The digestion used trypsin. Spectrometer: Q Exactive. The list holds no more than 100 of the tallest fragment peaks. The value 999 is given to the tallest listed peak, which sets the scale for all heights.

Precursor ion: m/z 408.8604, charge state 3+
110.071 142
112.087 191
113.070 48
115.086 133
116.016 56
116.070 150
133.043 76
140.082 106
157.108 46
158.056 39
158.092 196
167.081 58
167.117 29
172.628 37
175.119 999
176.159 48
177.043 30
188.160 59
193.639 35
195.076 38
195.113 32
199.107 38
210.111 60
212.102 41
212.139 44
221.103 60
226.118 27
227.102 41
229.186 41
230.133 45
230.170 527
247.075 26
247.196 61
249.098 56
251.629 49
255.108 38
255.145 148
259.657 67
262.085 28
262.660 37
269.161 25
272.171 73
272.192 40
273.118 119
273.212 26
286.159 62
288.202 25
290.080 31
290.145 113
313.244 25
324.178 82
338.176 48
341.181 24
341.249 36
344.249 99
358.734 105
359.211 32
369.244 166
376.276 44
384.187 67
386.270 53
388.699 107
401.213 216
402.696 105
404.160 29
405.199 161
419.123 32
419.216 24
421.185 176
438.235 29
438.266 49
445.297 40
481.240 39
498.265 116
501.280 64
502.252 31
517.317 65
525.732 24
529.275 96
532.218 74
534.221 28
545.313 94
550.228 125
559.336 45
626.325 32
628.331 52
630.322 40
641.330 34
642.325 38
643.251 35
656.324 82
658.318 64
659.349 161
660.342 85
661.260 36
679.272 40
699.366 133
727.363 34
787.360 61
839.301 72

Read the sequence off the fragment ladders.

Precursor m/z 408.8604 at 3+ works out to 1223.559 Da neutral mass.

y ions, from the C-terminus, starting at water plus a proton (19.018):
y1 175.119: +156.101 = R
y2 290.145: +115.026 = D
y3 421.185: +131.040 = M
y4 550.228: +129.043 = E
y5 679.272: +129.044 = E
y6 839.301: +160.029 = C(+57.02)
Step from the final y ion to the whole peptide (MH+): 385.27 = R with the terminal +229.16

We match the spectrum to (tmt)-RC(cam)EEMDR, calculated mass 1223.559 Da.

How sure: 99%
Peaks accounted for:
ion	m/z
imm. R-NH3	112.087
imm. C(cam)	133.043
y1-H2O	157.108
y1-NH3	158.092
y1	175.119
b1^2+	193.639
whole tag	230.170
y2-NH3	273.118
y2	290.145
b3^2+	338.176
b1	386.270
b4^2+	402.696
y3-NH3	404.160
int. C(cam)EE	419.123
y3	421.185
b6^2+	525.732
b2-NH3	529.275
y4-H2O	532.218
y4	550.228
b3-NH3	658.318
y5-H2O	661.260
y5	679.272
b4-NH3	787.360
y6	839.301